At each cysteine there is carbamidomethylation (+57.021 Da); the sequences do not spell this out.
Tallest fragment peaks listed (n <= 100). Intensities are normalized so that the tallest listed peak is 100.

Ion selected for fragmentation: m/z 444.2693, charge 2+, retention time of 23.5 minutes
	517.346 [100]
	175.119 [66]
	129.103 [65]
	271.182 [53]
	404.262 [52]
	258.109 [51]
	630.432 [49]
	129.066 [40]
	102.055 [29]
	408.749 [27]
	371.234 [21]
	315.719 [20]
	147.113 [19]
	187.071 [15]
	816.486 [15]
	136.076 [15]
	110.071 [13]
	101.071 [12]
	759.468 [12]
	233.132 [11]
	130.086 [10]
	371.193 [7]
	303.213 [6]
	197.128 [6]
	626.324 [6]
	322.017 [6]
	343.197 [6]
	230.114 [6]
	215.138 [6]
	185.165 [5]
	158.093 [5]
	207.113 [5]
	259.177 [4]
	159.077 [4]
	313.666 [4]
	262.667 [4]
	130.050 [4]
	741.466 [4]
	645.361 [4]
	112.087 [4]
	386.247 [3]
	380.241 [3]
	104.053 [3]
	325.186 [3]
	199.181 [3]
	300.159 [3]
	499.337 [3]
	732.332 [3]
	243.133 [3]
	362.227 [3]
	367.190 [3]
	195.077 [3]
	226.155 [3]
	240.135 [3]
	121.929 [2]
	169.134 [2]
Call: AGEILTKR (confidence 0.99)
Modified residues: none; Molecular formula: C38H70N12O12; Precursor error: +0.5 ppm; Cleavages seen: 7 of 7; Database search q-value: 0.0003; Protein: ATP-dependent translocase ABCB1 (ABCB1, P08183); Organism: Homo sapiens; Precursor neutral mass: 886.524 Da
Peak assignments: 175.119 = y_1, 303.213 = y_2, 404.262 = y_3, 517.346 = y_4, 259.177 = y_4^2+, 630.432 = y_5, 315.719 = y_5^2+, 759.468 = y_6, 380.241 = y_6^2+, 408.749 = y_7^2+, 129.066 = b_2, 258.109 = b_3, 371.193 = b_4, 158.093 = y_1-NH3, 386.247 = y_3-H2O, 499.337 = y_4-H2O, 741.466 = y_6-H2O, 371.234 = y_6-H2O^2+, 101.071 = a_2, 230.114 = a_3, 343.197 = a_4, 159.077 = int(GE-CO), 187.071 = int(GE), 197.128 = int(LT-H2O), 215.138 = int(LT), 243.133 = int(EI), 102.055 = Imm-E, 112.087 = Imm-R-NH3

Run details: The sample was taken from Homo sapiens. Conditions of this sample: run type: fraction series; material: kidney cortex biopsy, pooled; fraction: gel slice 06. The proteins underwent trypsin digestion. MS/MS acquired on Q Exactive HF.